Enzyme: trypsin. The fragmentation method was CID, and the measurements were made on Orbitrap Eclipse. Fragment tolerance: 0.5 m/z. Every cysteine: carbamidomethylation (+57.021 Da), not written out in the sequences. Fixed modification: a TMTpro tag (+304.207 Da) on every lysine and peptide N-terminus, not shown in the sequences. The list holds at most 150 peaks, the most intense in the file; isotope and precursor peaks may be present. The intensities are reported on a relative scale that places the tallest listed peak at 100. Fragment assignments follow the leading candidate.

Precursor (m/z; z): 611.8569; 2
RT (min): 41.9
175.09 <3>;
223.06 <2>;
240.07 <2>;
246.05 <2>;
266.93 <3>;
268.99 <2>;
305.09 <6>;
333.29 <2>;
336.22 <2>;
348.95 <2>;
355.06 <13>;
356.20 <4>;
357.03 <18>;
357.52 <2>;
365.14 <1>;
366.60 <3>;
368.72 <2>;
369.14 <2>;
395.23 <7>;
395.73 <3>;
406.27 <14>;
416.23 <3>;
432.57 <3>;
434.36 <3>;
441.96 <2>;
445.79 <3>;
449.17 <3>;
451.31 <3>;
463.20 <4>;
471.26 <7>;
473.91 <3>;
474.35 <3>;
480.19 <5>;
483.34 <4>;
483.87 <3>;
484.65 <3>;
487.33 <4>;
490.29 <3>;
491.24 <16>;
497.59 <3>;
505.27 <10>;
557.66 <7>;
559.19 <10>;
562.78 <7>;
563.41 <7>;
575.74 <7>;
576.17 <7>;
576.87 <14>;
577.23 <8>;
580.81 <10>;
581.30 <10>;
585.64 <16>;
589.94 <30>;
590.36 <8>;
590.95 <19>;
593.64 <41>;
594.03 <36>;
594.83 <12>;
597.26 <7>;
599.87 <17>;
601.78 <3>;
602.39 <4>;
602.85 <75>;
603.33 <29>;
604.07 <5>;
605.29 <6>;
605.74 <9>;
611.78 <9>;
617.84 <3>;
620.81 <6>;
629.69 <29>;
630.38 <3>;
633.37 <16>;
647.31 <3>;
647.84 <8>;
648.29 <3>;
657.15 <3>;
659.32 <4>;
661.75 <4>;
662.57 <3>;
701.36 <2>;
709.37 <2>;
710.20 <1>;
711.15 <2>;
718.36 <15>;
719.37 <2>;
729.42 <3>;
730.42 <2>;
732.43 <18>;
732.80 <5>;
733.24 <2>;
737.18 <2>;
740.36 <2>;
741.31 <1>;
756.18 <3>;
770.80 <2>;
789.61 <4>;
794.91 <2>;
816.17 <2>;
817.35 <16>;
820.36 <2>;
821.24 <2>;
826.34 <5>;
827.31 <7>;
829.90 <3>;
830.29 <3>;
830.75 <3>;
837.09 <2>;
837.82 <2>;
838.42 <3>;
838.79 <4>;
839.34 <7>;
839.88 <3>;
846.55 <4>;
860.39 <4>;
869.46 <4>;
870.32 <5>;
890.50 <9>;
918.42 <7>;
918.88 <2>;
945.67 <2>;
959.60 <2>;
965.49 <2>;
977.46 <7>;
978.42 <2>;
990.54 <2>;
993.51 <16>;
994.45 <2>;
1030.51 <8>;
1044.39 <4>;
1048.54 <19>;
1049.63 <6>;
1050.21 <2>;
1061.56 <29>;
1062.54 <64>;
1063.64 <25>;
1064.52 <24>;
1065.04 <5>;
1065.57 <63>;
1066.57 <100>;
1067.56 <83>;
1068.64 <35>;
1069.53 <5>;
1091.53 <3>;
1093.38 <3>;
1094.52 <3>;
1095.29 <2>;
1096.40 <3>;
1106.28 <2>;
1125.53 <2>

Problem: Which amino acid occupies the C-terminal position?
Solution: R = arginine.

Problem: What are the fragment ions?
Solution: 175.09 y1; 406.27 b1; 416.23 y4-H2O; 487.33 b2-H2O; 491.24 y5; 505.27 b2; 590.36 y6; 602.85 p-H2O(2+); 605.29 a3; 633.37 b3; 701.36 y7-NH3; 718.36 y7; 719.37 y7+i; 732.43 b4; 817.35 y8; 890.50 b6; 977.46 b7; 978.42 b7+i; 1030.51 b8-H2O; 1048.54 b8; 1049.63 b8+i

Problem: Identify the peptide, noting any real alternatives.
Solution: TVQVGTSAR (99%)

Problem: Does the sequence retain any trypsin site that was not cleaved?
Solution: The peptide contains none.

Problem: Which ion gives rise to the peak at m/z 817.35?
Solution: The peak at m/z 817.35 comes from y8, that is, the last 8 residues (VQVGTSAR), charge 1+.

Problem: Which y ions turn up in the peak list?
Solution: y1, y5, y6, y7 and y8.

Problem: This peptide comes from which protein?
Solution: Beta-glucosidase (KY5_1020c, A0A291Q3E8), residues 806 to 814.